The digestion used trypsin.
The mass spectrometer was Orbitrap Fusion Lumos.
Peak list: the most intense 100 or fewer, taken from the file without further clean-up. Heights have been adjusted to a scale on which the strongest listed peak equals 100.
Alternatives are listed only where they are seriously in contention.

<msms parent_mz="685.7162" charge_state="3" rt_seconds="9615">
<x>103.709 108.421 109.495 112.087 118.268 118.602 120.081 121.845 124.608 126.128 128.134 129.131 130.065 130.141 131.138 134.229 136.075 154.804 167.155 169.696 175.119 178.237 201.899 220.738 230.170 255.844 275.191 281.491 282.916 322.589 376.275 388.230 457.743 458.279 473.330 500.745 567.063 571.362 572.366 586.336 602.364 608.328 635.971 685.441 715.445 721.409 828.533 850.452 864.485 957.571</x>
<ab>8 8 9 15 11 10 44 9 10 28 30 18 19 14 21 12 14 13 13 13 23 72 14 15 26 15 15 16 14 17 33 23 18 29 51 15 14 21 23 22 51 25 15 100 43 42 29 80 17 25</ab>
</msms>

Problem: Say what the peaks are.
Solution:
- b(6), 850.452
- y(5), 602.364
- immonium F, 120.081
- y(6), 715.445
- b(5), 721.409
- tag reporter, 128.134
- y(7), 828.533
- tag reporter, 126.128
- tag ion, 230.170
- b(4), 608.328
- y(8), 957.571
- y(3), 388.230
- y(1), 175.119
- tag reporter, 131.138
- tag reporter, 129.131
- immonium R-NH3, 112.087
- tag reporter, 130.141

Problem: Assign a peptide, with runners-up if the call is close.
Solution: (+229.16)-FGSSLEFTELLTLVNR [99%]

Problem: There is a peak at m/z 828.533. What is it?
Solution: m/z 828.533 is due to y(7), that is, the last 7 residues (LLTLVNR), charge 1+.